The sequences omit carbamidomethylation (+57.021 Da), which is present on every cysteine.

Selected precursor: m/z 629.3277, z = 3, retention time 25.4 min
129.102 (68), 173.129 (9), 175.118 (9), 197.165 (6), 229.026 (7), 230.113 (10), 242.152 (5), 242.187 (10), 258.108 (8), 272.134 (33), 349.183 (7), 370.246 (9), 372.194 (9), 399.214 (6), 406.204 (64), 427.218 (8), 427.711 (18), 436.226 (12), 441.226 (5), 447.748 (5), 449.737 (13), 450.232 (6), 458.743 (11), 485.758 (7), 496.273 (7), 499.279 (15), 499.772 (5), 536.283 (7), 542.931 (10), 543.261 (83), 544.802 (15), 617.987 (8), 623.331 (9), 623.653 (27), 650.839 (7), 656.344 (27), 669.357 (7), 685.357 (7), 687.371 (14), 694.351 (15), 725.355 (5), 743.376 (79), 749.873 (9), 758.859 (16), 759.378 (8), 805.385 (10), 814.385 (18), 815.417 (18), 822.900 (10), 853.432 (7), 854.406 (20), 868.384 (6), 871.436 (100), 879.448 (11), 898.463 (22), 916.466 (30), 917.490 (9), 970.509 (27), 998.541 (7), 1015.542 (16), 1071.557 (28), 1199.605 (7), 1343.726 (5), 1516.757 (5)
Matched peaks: 175.118 (y1) | 230.113 (int. TQ) | 242.152 (int. LQ) | 242.187 (b2) | 258.108 (int. QE) | 272.134 (y5++) | 349.183 (y3) | 370.246 (b3) | 372.194 (y7++) | 399.214 (b7-H2O++) | 406.204 (y4) | 427.218 (y8-H2O++) | 427.711 (y8-NH3++) | 436.226 (y8++) | 449.737 (b8-H2O++) | 450.232 (b8-NH3++) | 458.743 (b8++) | 485.758 (y9++) | 499.279 (b4) | 536.283 (y10++) | 543.261 (y5) | 623.331 (precursor-H2O+++) | 623.653 (precursor-NH3+++) | 650.839 (y12++) | 656.344 (y6) | 669.357 (b6-H2O) | 685.357 (y13-H2O++) | 687.371 (b6) | 694.351 (y13++) | 725.355 (y7-H2O) | 743.376 (y7) | 749.873 (y14-H2O++) | 758.859 (y14++) | 814.385 (y15-NH3++) | 815.417 (b7) | 822.900 (y15++) | 853.432 (y8-H2O) | 854.406 (y8-NH3) | 871.436 (y8) | 879.448 (y16++) | 898.463 (b8-H2O) | 916.466 (b8) | 970.509 (y9) | 1015.542 (b9) | 1071.557 (y10) | 1199.605 (y11) | 1343.726 (b12) | 1516.757 (y14)
Best match: KLQESTQTVQSLHGSSR - confident
PTMs: none | Monoisotopic mass: 1884.9654 Da | Cleavages seen: 15 of 16

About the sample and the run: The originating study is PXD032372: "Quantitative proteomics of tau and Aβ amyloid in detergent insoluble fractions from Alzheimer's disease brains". The sample originates from Homo sapiens. Recorded for this sample: material: frontal cortex; clinical group: Alzheimer's disease. Proteolytic enzyme: trypsin. Fragmentation: HCD; instrument: Orbitrap Eclipse.